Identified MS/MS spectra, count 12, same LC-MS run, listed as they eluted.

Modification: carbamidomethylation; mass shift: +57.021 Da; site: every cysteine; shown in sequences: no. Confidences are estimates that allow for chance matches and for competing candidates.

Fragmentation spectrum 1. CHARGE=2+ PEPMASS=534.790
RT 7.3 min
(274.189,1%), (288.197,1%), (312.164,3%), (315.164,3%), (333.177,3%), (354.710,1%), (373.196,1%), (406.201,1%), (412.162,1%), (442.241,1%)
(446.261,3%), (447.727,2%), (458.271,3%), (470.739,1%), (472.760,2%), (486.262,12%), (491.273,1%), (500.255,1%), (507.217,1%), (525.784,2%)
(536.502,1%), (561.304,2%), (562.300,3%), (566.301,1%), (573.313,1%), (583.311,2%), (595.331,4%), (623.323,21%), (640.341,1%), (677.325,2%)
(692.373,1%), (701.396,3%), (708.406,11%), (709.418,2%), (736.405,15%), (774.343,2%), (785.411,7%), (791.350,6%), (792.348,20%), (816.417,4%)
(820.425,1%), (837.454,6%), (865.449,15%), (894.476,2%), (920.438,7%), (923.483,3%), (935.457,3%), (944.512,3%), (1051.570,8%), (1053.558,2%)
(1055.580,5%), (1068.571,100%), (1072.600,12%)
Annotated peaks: 1068.571 (prec); 623.323 (b5); 865.449 (b7); 736.405 (b6); 486.262 (b4); 708.406 (a6); 837.454 (a7); 595.331 (a5); 315.164 (y3-H2O); 312.164 (b5++); 446.261 (y4); 458.271 (a4); 333.177 (y3); 525.784 (prec-H2O++); 583.311 (y5); 447.727 (y8-H2O++); 894.476 (y8-H2O); 566.301 (y5-NH3)
Suggested sequence: RDTLHLEGK (confidence 0.95)
Share of listed intensity explained: 64% | Backbone bonds with an ion: 4 of 8 | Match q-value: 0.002 | Stretches of unproven order: R1-L4, G8-K9

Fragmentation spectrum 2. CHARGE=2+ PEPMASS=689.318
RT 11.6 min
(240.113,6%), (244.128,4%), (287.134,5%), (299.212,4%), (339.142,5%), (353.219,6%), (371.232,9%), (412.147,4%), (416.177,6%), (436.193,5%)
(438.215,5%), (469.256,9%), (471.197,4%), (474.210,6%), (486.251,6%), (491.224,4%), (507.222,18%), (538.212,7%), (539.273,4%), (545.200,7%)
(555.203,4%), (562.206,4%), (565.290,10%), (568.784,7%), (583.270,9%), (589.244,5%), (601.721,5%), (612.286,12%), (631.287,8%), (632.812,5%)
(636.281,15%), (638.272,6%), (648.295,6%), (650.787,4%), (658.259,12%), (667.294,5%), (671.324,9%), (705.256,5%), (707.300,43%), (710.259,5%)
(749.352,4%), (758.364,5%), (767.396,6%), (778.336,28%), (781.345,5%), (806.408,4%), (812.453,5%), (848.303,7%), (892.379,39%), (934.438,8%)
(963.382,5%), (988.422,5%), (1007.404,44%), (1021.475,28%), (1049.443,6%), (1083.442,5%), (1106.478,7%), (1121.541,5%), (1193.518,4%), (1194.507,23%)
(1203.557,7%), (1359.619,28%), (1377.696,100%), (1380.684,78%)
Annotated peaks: 1007.404 (y9); 707.300 (y6); 892.379 (y8); 778.336 (y7); 507.222 (y4); 671.324 (b7); 371.232 (b4); 583.270 (b6-NH3); 1106.478 (y10); 353.219 (b4-H2O); 416.177 (int. SVDN); 486.251 (b5); 436.193 (y3); 1193.518 (y11)
Suggested sequence: ALSVDNAAEACEK (confidence 0.99)
Share of listed intensity explained: 31% | Backbone bonds with an ion: 8 of 12 | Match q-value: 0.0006 | Stretches of unproven order: A1-L2, A8-E9, C11-K13

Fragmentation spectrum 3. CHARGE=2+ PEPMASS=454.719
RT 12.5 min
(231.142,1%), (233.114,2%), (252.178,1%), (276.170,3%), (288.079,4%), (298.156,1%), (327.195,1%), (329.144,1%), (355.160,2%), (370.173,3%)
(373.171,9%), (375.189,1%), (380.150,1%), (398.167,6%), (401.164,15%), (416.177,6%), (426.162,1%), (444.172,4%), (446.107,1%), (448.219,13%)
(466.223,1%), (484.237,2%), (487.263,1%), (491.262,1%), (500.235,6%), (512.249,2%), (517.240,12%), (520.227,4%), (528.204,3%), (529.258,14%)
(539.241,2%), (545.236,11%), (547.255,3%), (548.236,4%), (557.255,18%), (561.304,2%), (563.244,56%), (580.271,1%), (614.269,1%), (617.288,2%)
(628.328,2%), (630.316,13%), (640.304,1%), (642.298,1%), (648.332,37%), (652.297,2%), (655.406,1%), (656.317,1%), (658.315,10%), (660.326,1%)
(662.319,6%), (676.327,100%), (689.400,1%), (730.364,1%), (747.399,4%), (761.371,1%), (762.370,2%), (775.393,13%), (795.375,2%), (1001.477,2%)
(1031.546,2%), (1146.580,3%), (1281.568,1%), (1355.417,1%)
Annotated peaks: 676.327 (b6); 563.244 (b5); 648.332 (a6); 401.164 (int. GDDI); 448.219 (b4); 775.393 (b7); 545.236 (b5-H2O); 658.315 (b6-H2O); 416.177 (int. KGDD); 747.399 (a7); 276.170 (b2); 233.114 (y2); 761.371 (y7)
Suggested sequence: FKGDDIVD (confidence 0.99)
Share of listed intensity explained: 63% | Backbone bonds with an ion: 6 of 7 | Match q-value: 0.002 | Stretches of unproven order: G3-D4

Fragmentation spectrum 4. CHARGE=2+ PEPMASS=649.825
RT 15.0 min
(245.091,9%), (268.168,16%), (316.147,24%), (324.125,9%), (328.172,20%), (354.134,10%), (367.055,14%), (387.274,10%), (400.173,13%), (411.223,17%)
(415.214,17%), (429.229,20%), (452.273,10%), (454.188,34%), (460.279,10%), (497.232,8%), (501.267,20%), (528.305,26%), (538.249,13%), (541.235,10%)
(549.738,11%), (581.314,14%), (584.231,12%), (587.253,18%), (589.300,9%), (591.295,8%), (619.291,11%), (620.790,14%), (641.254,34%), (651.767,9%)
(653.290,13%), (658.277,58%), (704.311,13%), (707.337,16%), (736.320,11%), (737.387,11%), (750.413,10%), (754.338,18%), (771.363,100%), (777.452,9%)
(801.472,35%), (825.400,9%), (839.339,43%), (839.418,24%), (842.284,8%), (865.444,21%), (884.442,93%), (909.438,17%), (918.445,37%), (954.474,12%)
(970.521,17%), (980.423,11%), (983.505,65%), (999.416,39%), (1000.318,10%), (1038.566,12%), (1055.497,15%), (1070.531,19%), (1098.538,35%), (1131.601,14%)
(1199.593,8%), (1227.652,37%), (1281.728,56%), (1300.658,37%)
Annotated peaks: 771.363 (y7); 884.442 (y8); 983.505 (y9); 658.277 (y6); 1098.538 (y10); 641.254 (y6-NH3); 528.305 (b5); 316.147 (b3); 587.253 (y5); 754.338 (y7-NH3); 415.214 (b4); 1199.593 (y11); 591.295 (y11-H2O++)
Suggested sequence: VTDVLLASHENT (confidence 0.99)
Share of listed intensity explained: 36% | Backbone bonds with an ion: 7 of 11 | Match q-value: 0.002 | Stretches of unproven order: S8-T12

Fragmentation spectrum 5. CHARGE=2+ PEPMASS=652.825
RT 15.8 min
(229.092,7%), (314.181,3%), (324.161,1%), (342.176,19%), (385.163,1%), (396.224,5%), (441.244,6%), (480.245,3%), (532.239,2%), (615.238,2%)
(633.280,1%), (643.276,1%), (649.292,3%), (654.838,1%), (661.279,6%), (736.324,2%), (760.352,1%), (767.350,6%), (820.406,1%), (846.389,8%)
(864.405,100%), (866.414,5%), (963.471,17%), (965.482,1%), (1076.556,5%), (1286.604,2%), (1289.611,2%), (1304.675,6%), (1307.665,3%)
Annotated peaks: 864.405 (y8); 342.176 (b3); 963.471 (y9); 846.389 (y8-H2O); 229.092 (b2); 661.279 (int. PGTEFE); 441.244 (b4); 767.350 (y7); 1076.556 (y10); 314.181 (a3); 480.245 (y4); 532.239 (int. PGTEF); 324.161 (b3-H2O)
Suggested sequence: NNLVPGTEFEGK (confidence 0.90)
Share of listed intensity explained: 83% | Backbone bonds with an ion: 5 of 11 | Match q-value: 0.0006 | Stretches of unproven order: G6-E8, F9-K12

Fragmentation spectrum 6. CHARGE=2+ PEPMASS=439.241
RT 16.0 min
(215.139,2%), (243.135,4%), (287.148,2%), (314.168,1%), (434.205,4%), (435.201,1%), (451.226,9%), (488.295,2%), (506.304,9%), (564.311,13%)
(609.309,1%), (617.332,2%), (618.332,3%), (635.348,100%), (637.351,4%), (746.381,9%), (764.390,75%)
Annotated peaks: 635.348 (y5); 764.390 (y6); 564.311 (y4); 451.226 (y3); 746.381 (y6-H2O); 243.135 (b2); 434.205 (y3-NH3); 617.332 (y5-H2O); 488.295 (int. ALFR); 215.139 (a2); 314.168 (b3)
Suggested sequence: IEALFRE (confidence 0.99)
Share of listed intensity explained: 92% | Backbone bonds with an ion: 4 of 6 | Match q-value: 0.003 | Stretches of unproven order: F5-E7

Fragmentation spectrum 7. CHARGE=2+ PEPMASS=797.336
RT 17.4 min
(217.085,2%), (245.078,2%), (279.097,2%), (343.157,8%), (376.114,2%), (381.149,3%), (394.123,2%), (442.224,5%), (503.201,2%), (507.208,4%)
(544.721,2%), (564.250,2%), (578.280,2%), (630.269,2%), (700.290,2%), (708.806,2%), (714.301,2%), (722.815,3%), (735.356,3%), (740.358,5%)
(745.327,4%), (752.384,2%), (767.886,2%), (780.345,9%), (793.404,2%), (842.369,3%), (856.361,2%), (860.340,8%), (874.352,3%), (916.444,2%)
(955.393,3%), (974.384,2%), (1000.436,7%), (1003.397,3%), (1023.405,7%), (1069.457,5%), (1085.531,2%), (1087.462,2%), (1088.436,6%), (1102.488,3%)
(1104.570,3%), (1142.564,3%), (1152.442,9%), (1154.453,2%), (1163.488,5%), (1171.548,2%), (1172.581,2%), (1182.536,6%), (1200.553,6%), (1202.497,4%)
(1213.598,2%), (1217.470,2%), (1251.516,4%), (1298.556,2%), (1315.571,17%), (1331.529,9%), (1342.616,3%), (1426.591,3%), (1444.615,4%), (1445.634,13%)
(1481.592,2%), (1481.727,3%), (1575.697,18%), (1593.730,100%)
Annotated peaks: 1315.571 (b11); 1152.442 (y9); 343.157 (b3); 860.340 (y7); 1000.436 (b8); 1023.405 (y8); 1182.536 (b10-H2O); 1200.553 (b10); 442.224 (b4); 1069.457 (b9-H2O); 1251.516 (y10); 507.208 (y4); 1444.615 (b12); 722.815 (b12++); 1426.591 (b12-H2O); 1087.462 (b9); 1298.556 (b11-NH3); 376.114 (y3-H2O); 714.301 (b12-NH3++); 394.123 (y3); 279.097 (y2); 503.201 (y8-H2O++)
Suggested sequence: LNDVEYHESIDEM (confidence 0.99)
Share of listed intensity explained: 31% | Backbone bonds with an ion: 9 of 12 | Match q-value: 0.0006 | Stretches of unproven order: L1-D3, H7-E8

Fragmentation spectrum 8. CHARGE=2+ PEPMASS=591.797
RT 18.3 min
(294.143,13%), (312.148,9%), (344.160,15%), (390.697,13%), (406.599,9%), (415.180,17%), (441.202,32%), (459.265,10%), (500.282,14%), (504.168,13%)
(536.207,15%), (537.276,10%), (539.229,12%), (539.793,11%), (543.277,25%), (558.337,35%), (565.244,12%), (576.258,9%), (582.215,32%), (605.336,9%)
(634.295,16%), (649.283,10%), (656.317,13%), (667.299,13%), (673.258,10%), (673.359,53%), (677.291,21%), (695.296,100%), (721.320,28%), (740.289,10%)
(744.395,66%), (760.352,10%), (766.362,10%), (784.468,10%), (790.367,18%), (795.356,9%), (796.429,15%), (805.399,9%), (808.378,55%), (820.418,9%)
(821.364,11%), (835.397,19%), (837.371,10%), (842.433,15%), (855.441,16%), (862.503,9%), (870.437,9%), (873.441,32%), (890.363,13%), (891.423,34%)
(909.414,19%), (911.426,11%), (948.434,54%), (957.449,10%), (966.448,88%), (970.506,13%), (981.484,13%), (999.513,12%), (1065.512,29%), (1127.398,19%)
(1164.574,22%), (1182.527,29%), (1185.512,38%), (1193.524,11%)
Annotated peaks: 695.296 (b6); 966.448 (b9); 808.378 (b7); 948.434 (b9-H2O); 891.423 (b8-H2O); 582.215 (b5); 1065.512 (b10); 677.291 (b6-H2O); 790.367 (b7-H2O); 667.299 (a6)
Suggested sequence: EHEGEIITGVV (confidence 0.99)
Share of listed intensity explained: 33% | Backbone bonds with an ion: 5 of 10 | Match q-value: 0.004 | Stretches of unproven order: E1-E5, T8-G9

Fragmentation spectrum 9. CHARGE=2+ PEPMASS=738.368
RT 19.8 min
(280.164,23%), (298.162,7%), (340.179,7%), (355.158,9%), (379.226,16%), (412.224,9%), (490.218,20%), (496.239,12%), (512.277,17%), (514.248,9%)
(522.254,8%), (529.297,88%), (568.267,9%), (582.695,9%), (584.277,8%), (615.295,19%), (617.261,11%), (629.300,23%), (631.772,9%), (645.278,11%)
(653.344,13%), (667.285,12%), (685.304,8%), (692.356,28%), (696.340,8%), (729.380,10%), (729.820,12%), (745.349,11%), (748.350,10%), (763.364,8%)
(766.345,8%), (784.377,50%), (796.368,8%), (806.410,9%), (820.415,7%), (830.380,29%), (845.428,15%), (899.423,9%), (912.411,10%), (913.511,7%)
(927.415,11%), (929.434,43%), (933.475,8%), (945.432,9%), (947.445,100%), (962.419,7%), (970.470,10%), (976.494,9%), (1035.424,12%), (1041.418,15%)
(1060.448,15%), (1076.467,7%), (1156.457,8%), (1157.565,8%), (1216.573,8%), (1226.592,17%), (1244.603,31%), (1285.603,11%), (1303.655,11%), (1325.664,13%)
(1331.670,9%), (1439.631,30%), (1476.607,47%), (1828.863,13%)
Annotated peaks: 947.445 (b8); 529.297 (y5); 784.377 (b7); 929.434 (b8-H2O); 1244.603 (b11); 692.356 (y6); 1226.592 (b11-H2O); 1325.664 (b12-H2O); 355.158 (int. PEQ); 1157.565 (b10); 820.415 (y7)
Suggested sequence: QVTTPEQYPLSVN (confidence 0.90)
Share of listed intensity explained: 38% | Backbone bonds with an ion: 5 of 12 | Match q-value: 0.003 | Stretches of unproven order: Q1-E6, P9-L10, V12-N13

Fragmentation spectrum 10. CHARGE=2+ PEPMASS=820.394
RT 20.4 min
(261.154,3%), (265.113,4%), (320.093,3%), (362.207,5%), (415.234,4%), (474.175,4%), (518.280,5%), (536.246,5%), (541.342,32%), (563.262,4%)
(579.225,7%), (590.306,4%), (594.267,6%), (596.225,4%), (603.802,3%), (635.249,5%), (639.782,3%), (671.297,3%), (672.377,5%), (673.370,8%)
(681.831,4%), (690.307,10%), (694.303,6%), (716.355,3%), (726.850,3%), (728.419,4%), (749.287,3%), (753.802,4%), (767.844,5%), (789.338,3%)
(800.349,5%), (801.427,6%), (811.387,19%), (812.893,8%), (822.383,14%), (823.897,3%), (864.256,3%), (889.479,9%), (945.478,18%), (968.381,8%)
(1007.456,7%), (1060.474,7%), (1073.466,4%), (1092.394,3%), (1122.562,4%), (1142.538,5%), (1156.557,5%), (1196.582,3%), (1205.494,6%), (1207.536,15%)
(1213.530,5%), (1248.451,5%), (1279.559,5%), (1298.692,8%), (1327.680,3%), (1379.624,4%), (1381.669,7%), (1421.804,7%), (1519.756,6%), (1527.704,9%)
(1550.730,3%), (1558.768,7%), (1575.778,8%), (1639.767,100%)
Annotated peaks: 1639.767 (prec); 541.342 (y5); 811.387 (prec-H2O++); 945.478 (y9); 1207.536 (y11); 690.307 (y13++); 968.381 (b9); 801.427 (y7); 362.207 (b3); 672.377 (y6); 415.234 (b4-H2O); 1379.624 (y13); 261.154 (b2); 639.782 (y12++)
Suggested sequence: LFTAM[+15.9949]DGSEMPGVIR (confidence 0.99)
Share of listed intensity explained: 47% | Backbone bonds with an ion: 7 of 14 | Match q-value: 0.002 | Stretches of unproven order: L1-F2, M5-D6, G7-S8, P11-R15

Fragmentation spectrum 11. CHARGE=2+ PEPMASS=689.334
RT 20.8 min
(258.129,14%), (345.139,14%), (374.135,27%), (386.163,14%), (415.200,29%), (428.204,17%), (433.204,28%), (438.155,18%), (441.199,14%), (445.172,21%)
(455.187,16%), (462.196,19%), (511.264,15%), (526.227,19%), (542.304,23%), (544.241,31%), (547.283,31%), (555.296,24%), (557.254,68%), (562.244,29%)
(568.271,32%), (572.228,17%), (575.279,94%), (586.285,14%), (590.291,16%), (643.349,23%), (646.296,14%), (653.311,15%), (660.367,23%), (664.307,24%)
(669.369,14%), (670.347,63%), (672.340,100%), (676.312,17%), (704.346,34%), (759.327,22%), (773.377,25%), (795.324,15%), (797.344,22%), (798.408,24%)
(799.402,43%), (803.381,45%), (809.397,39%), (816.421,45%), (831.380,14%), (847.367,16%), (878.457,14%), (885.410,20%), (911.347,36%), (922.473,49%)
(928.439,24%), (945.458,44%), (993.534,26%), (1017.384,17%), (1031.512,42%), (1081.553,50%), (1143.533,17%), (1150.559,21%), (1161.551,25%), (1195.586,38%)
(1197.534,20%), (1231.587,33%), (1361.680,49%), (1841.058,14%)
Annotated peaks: 575.279 (b5); 670.347 (b6-H2O); 803.381 (y7); 816.421 (b7); 945.458 (b8); 799.402 (b7-NH3); 1231.587 (b11); 547.283 (a5); 562.244 (y5); 433.204 (y4); 374.135 (b3-NH3); 928.439 (b8-NH3); 798.408 (b7-H2O); 445.172 (b4-NH3); 462.196 (b4); 1143.533 (b10-NH3); 345.139 (int. EQS); 386.163 (int. QEQ)
Suggested sequence: QFDALLQEQSAQ (confidence 0.85)
Share of listed intensity explained: 34% | Backbone bonds with an ion: 5 of 11 | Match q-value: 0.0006 | Stretches of unproven order: Q1-A4, L6-Q7, Q9-A11

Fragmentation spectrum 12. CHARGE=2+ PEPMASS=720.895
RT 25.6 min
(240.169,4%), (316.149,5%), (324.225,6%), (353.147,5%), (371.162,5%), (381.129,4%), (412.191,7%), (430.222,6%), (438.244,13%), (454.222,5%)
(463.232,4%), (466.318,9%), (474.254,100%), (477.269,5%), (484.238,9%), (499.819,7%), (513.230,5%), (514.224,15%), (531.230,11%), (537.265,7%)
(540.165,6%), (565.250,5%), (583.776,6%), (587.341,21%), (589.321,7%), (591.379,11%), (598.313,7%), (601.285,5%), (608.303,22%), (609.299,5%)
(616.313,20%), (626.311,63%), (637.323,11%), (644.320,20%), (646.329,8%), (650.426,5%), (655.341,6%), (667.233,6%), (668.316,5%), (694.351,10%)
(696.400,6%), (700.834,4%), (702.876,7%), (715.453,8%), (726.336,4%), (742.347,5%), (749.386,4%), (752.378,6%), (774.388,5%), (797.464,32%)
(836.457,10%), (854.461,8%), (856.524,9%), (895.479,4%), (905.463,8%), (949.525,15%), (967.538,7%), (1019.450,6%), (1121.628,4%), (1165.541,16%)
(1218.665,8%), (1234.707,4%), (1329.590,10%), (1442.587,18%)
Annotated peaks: 474.254 (y5); 626.311 (b7-H2O); 797.464 (y8); 587.341 (y6); 644.320 (b7); 949.525 (b10-H2O); 836.457 (b9-H2O); 854.461 (b9); 967.538 (b10); 324.225 (int. IPL); 513.230 (b6-H2O); 1234.707 (b13); 1121.628 (b12)
Suggested sequence: AATEGTIPLIPGIST (confidence 0.85)
Share of listed intensity explained: 43% | Backbone bonds with an ion: 5 of 14 | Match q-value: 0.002 | Stretches of unproven order: A1-I7, P8-L9, P11-G12, S14-T15

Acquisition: Peptides were generated by digestion with trypsin. Note that the instrument was timsTOF Pro.